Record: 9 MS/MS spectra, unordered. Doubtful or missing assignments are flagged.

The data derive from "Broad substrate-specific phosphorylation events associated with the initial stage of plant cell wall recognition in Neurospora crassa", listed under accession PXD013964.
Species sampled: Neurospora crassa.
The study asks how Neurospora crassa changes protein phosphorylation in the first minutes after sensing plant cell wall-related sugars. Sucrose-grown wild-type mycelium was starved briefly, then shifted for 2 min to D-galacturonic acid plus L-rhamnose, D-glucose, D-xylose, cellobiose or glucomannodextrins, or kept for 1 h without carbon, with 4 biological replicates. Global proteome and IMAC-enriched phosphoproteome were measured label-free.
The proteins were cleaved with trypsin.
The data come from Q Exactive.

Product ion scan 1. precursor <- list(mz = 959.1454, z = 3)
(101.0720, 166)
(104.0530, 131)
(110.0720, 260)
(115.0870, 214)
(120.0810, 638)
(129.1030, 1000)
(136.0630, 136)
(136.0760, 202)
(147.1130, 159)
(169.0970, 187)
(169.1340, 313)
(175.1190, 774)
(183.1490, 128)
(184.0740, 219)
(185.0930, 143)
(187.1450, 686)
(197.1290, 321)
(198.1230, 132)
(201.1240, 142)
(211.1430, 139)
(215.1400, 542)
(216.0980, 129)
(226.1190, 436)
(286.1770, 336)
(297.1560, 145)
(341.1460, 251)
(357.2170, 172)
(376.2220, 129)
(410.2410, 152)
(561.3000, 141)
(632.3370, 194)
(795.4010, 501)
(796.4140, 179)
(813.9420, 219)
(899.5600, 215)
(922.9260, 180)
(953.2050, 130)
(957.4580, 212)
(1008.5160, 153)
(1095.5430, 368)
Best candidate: TLAAAVDVKS[+79.9663]PTAFNTLSNVYATAVDR
Estimated confidence: leaning
Could also be: TLAAAVDVKSPTAFNT[+79.9663]LSNVYATAVDR - doubtful; TLAAAVDVKSPT[+79.9663]AFNTLSNVYATAVDR - doubtful
Species: Neurospora crassa; Neutral mass: 2874.414 Da
Peak annotations for the first candidate:
y1 175.12
y5 561.30
y6 632.34
y7 795.40
y9 1008.52
y10 1095.54
b2 215.14
b3 286.18
b4 357.22
b2-H2O 197.13
b5-H2O 410.24
a2 187.15
LS internal 201.12
NT internal 216.10
imm(F) 120.08
imm(Y) 136.08

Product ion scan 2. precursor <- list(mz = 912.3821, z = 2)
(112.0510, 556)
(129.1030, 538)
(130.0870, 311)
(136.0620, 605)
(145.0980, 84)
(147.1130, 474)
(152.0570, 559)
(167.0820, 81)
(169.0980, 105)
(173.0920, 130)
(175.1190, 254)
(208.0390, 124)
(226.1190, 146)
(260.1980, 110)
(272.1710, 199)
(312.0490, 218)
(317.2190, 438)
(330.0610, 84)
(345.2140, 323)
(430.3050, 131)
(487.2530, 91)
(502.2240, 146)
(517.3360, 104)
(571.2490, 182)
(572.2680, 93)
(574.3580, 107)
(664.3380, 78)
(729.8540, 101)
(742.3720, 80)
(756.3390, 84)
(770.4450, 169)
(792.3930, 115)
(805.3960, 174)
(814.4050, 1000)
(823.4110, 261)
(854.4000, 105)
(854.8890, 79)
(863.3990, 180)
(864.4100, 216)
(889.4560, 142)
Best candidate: TERDS[+79.9663]GQS[+79.9663]QTGSLGLK
Estimated confidence: leaning
Could also be: TERDS[+79.9663]GQSQT[+79.9663]GSLGLK - doubtful
Species: Neurospora crassa; Neutral mass: 1822.750 Da
Peak annotations for the first candidate:
y1 147.11
y2 260.20
y3 317.22
y4 430.31
y5 517.34
y6 574.36
b4 502.22
y1-H2O 129.10
y1-NH3 130.09
b5-H3PO4 571.25
precursor-H3PO4++ 863.40

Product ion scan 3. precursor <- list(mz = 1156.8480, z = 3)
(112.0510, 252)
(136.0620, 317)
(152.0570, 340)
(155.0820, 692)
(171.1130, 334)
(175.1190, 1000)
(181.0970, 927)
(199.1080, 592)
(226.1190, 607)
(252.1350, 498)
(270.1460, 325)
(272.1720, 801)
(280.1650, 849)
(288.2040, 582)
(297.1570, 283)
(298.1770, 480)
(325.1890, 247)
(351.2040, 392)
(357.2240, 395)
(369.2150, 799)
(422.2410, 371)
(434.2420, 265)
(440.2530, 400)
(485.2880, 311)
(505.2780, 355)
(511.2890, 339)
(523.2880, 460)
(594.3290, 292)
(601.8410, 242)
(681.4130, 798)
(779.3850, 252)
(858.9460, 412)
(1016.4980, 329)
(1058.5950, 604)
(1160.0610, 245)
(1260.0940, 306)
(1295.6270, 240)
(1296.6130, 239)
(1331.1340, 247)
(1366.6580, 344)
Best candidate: AT[+79.9663]APTVAAAAEATDEADAEQADARPQSPVQS[+79.9663]IR
Estimated confidence: tentative
Could also be: ATAPTVAAAAEATDEADAEQADARPQS[+79.9663]PVQS[+79.9663]IR - doubtful; ATAPT[+79.9663]VAAAAEATDEADAEQADARPQSPVQS[+79.9663]IR - doubtful
Species: Neurospora crassa; Neutral mass: 3467.522 Da
Peak annotations for the first candidate:
y1 175.12
y2 288.20
y6 779.39
y3-H3PO4 357.22
y4-H3PO4 485.29
y6-H3PO4 681.41
b2-H3PO4 155.08
b3-H3PO4 226.12
b6-H3PO4 523.29
b7-H3PO4 594.33
b27-H3PO4++ 1296.61
APT-H2O internal 252.14
APT internal 270.15
PTV-H2O internal 280.17
PTV internal 298.18
PVQ internal 325.19
APTV internal 369.22
PTVAA internal 440.25
PTVAAA internal 511.29

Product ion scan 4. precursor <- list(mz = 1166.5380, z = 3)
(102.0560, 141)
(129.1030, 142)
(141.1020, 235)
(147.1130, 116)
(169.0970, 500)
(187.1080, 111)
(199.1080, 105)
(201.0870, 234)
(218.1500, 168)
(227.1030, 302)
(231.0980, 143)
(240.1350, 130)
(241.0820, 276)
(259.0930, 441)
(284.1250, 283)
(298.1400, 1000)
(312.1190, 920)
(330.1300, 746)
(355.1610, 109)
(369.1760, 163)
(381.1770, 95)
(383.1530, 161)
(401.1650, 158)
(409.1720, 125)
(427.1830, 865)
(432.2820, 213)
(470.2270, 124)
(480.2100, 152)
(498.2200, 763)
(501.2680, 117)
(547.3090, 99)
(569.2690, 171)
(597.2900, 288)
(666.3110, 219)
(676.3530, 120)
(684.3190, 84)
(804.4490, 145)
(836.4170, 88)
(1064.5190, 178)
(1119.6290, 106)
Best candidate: EEAAPAEEAVSVAPEAETTS[+79.9663]EAETTLKEDTLAK
Estimated confidence: tentative
Could also be: EEAAPAEEAVSVAPEAETT[+79.9663]SEAETTLKEDTLAK - doubtful; EEAAPAEEAVSVAPEAET[+79.9663]TSEAETTLKEDTLAK - doubtful; EEAAPAEEAVS[+79.9663]VAPEAETTSEAETTLKEDTLAK - doubtful
Species: Neurospora crassa; Neutral mass: 3496.592 Da
Peak annotations for the first candidate:
y1 147.11
y2 218.15
y4 432.28
y5 547.31
y6 676.35
y7 804.45
y10 1119.63
b2 259.09
b3 330.13
b4 401.17
b5 498.22
y1-H2O 129.10
b2-H2O 241.08
b3-H2O 312.12
b4-H2O 383.15
b5-H2O 480.21
a1 102.06
a2 231.10
a5 470.23
AP-CO internal 141.10
AP internal 169.10
VS internal 187.11
PE-CO internal 199.11
EA internal 201.09
PE internal 227.10
AAP internal 240.14
PAE internal 298.14
EAAP internal 369.18
PAEE internal 427.18
PAEEAV internal 597.29

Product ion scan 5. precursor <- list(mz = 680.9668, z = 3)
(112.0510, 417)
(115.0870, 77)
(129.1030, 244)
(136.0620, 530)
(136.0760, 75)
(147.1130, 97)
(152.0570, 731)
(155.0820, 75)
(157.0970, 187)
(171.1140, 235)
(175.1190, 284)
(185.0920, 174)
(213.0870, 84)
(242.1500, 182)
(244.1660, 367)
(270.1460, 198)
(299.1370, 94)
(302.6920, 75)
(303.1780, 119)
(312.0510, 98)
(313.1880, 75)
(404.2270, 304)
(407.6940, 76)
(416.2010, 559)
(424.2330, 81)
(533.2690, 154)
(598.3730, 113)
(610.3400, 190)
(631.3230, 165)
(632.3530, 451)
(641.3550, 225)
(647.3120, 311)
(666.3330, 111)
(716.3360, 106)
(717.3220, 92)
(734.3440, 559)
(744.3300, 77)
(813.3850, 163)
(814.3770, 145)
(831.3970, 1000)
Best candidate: LGAANSDS[+79.9663]VDSLPSNETAGR
Estimated confidence: tentative
Could also be: LGAANSDSVDS[+79.9663]LPSNETAGR - doubtful; LGAANS[+79.9663]DSVDSLPSNETAGR - doubtful
Species: Neurospora crassa; Neutral mass: 2039.879 Da
Peak annotations for the first candidate:
y1 175.12
y3 303.18
y4 404.23
y5 533.27
y6 647.31
y7 734.34
y8 831.40
y8++ 416.20
b2 171.11
b3 242.15
b4 313.19
y7-H2O 716.34
y7-NH3 717.32
y8-H2O 813.39
y8-NH3 814.38
PS-CO internal 157.10
PS internal 185.09
PSN internal 299.14

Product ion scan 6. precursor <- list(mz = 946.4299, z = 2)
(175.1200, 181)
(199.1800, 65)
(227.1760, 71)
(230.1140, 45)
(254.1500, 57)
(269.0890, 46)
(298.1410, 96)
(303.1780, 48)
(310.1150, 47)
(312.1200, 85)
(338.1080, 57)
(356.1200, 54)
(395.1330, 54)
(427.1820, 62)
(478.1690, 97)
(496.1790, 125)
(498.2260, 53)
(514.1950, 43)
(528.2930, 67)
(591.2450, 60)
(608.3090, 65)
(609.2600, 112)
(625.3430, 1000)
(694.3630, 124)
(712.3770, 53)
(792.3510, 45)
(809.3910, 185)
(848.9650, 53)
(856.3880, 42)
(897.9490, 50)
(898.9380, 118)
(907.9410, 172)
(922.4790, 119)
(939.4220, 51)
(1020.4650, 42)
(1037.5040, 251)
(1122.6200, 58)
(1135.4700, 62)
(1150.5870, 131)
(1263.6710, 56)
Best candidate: GNGGSGTLIDIDS[+79.9663]PPQQR
Estimated confidence: confident
Calculated mass: 1890.8473 Da; Mass error: -1.1 ppm; Matched intensity: 63%; Species: Neurospora crassa; Neutral mass: 1890.845 Da
Peak annotations:
y1 175.12
y2 303.18
y4 528.29
y5 625.34
y6 792.35
y8 1020.47
y9 1135.47
y5-NH3 608.31
y6-H3PO4 694.36
y7-H3PO4 809.39
y8-H3PO4 922.48
y9-H3PO4 1037.50
y10-H3PO4 1150.59
y11-H3PO4 1263.67
b4-NH3 269.09
b5-NH3 356.12
b7-NH3 514.20
LI-CO internal 199.18
LI internal 227.18

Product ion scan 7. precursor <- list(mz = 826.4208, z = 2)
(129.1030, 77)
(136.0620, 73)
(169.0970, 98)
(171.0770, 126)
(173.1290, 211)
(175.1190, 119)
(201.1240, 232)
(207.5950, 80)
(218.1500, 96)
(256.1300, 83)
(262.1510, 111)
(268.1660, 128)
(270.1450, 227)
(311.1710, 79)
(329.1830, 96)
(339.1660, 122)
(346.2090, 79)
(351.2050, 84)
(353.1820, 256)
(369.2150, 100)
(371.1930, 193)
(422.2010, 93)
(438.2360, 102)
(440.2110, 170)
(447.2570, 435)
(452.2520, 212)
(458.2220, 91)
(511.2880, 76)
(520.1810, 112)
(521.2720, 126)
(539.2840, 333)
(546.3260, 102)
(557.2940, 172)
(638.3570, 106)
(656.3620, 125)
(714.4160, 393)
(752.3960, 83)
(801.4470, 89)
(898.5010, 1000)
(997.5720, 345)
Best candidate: SLS[+79.9663]TSVVPSPAVTQAK
Estimated confidence: tentative
Could also be: SLSTS[+79.9663]VVPSPAVTQAK - doubtful; SLST[+79.9663]SVVPSPAVTQAK - doubtful
Species: Neurospora crassa; Neutral mass: 1650.827 Da
Peak annotations for the first candidate:
y2 218.15
y3 346.21
y4 447.26
y5 546.33
y7 714.42
y8 801.45
y9 898.50
y10 997.57
b2 201.12
y1-H2O 129.10
y3-NH3 329.18
b3-H3PO4 270.15
b4-H3PO4 371.19
b5-H3PO4 458.22
b6-H3PO4 557.29
b7-H3PO4 656.36
a2 173.13
PA internal 169.10
SPA internal 256.13
PAV internal 268.17
PSPA internal 353.18
PAVT internal 369.22
PSPAV internal 452.25

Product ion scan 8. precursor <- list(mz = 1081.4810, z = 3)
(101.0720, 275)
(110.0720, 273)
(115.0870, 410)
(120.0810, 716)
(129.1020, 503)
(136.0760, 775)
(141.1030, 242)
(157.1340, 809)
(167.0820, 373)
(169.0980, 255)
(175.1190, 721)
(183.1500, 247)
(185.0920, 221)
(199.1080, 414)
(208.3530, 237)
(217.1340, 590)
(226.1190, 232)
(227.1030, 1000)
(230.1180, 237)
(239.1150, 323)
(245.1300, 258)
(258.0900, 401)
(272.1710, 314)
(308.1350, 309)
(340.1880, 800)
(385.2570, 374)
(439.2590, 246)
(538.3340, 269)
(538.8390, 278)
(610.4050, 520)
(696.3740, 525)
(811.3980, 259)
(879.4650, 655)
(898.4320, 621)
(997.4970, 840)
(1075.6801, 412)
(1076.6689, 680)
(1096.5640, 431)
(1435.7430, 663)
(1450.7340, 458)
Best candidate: KGDLMQTSC[+57.0215]GS[+79.9663]PC[+57.0215]YAAPELVVSDSLYTGR
Estimated confidence: tentative
Could also be: KGDLMQTSC[+57.0215]GSPC[+57.0215]Y[+79.9663]AAPELVVSDSLYTGR - doubtful; KGDLMQTS[+79.9663]C[+57.0215]GSPC[+57.0215]YAAPELVVSDSLYTGR - doubtful; KGDLMQT[+79.9663]SC[+57.0215]GSPC[+57.0215]YAAPELVVSDSLYTGR - doubtful
Species: Neurospora crassa; Neutral mass: 3241.421 Da
Peak annotations for the first candidate:
y1 175.12
y6 696.37
y7 811.40
y8 898.43
y9 997.50
y10 1096.56
y13 1435.74
b2-NH3 169.10
b4-NH3++ 199.11
PEL internal 340.19
PELV internal 439.26
imm(Q) 101.07
imm(Y) 136.08

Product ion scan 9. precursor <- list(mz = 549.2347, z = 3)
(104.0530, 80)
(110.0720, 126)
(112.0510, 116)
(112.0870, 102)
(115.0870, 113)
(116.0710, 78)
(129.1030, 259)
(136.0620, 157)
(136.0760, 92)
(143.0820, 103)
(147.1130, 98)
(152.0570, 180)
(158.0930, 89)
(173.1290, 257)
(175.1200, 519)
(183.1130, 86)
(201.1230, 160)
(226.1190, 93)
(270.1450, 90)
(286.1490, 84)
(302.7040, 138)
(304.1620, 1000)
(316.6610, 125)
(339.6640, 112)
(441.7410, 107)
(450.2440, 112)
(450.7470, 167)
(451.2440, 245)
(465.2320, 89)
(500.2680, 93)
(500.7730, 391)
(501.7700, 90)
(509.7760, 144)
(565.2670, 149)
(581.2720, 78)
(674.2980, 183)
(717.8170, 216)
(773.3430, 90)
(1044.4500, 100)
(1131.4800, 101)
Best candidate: LSSMAERPS[+79.9663]TSDER
Estimated confidence: doubtful
Could also be: LSSMAERPSTS[+79.9663]DER - doubtful; LSSMAERPST[+79.9663]SDER - doubtful
Species: Neurospora crassa; Neutral mass: 1644.682 Da
Peak annotations for the first candidate:
y1 175.12
y2 304.16
b2 201.12
y1-NH3 158.09
y2-H2O 286.15
y7-H3PO4 773.34
y8-H3PO4++ 465.23
y12-H3PO4++ 674.30
y13-H3PO4++ 717.82
b2-H2O 183.11
b3-H2O 270.15
b11-H3PO4++ 565.27
a2 173.13
imm(M) 104.05
imm(R-NH3) 112.09